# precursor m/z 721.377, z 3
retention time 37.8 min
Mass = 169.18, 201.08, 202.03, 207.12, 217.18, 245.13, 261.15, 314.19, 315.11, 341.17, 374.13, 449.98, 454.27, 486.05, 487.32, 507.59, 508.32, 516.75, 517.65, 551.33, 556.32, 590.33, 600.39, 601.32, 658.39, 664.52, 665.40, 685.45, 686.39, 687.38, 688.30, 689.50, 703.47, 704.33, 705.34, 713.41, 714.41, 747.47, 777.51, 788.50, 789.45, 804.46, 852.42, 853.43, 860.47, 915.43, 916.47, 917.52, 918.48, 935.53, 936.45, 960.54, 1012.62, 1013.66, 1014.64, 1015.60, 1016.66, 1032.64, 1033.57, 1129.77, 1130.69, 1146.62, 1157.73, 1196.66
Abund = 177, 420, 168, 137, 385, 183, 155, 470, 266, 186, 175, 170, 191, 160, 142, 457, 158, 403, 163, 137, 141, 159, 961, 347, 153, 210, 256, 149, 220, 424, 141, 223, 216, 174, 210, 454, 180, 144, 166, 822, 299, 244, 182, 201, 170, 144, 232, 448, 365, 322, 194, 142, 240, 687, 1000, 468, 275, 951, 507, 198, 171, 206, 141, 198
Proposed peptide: NKDEIIFGVNPFTSPENIK, 99%
Monoisotopic mass: 2161.1055 Da
Bond coverage: 10 of 18
Neutral mass: 2161.109 Da
Peak assignments: b3-NH3 = 341.17, b4 = 487.32, y9++ = 516.75, y5 or b5 = 600.39, a6 = 685.45, y6 = 687.38, y6 13C = 688.30, b6 = 713.41, b6 13C = 714.41, y7 = 788.50, y7 13C = 789.45, b7 = 860.47, b8 = 917.52, y8 = 935.53, y8 13C = 936.45, y17++ = 960.54, y9 = 1032.64, y9 13C = 1033.57, y10 = 1146.62

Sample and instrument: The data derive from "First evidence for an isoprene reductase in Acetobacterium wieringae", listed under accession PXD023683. Recorded for this sample: organism: enrichment culture (Acetobacterium wieringae and Comamonas sp.); material: cells; medium: H2/bicarbonate minimal medium; treatment: no isoprene; time: 10 days. Enzymatic digestion was performed using trypsin. Fragmentation was carried out by HCD, with Orbitrap Fusion Lumos as the instrument. Low-resolution MS/MS; allow 0.5 m/z on fragment masses.